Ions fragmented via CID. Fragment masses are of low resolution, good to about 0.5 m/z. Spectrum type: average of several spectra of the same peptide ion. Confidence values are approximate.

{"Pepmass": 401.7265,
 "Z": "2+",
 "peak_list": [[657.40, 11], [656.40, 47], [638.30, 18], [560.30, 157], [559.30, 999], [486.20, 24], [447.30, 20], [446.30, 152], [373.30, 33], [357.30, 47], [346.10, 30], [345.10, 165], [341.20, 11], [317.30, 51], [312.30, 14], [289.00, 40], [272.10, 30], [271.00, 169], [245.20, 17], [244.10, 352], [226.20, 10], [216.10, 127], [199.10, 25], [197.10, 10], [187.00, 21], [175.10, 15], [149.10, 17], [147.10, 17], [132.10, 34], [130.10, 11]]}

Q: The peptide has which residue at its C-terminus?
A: K (lysine).

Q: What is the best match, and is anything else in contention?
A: GWLEGIK
Match confidence: 99%
Alternatives: n/a

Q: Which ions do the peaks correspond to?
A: 147.10 = y1, 317.30 = y3, 446.30 = y4, 559.30 = y5, 373.30 = y6(2+), 244.10 = b2, 357.30 = b3, 486.20 = b4, 656.40 = b6, 216.10 = a2, 447.30 = y4 isotope, 560.30 = y5 isotope, 657.40 = b6 isotope

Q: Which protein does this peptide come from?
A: Lipopolysaccharide 1,6-galactosyltransferase (waaB, P27127), residues 48 to 54.

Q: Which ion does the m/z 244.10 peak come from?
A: m/z 244.10 corresponds to b2, i.e. the first 2 residues (GW), charge 1+.